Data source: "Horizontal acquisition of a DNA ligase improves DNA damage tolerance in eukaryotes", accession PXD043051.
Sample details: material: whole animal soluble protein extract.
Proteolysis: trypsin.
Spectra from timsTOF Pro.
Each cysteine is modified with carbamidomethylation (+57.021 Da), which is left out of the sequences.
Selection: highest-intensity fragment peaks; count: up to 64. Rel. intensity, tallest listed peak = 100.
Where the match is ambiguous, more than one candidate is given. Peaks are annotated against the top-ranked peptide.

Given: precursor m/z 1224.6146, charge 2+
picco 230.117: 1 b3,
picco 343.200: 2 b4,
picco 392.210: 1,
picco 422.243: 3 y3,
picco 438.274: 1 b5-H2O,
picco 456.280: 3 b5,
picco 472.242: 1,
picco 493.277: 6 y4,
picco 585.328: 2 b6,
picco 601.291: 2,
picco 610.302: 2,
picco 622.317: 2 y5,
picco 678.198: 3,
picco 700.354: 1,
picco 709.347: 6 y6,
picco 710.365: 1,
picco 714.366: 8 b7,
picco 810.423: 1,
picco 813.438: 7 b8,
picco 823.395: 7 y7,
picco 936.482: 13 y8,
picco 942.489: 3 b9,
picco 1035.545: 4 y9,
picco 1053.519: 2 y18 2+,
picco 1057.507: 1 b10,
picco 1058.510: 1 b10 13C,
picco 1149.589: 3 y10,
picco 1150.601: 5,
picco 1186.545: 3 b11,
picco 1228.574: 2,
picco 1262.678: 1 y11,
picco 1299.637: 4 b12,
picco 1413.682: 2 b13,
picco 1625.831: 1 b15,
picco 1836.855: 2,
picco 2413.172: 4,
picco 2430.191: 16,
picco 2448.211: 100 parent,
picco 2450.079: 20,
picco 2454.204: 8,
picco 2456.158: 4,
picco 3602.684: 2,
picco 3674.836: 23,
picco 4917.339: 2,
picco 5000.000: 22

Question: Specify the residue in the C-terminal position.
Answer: Lysine, symbol K.

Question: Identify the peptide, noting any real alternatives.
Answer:
1. TGAILEEVEDEINVINSEAFQK (0.99)

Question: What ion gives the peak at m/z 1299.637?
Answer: The ion b12 gives the peak at m/z 1299.637; it corresponds to the first 12 residues (TGAILEEVEDEI), charge 1+.

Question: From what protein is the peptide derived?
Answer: 5'-nucleotidase domain-containing protein 3 (EDS130_LOCUS21798, A0A814RRC1, Adineta ricciae), residues 376 to 397; it is shared, with other genes numbering 1.

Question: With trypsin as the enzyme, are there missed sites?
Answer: Zero.

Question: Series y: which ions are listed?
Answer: y3, y4, y5, y6, y7, y8, y9, y10, y11 and y18.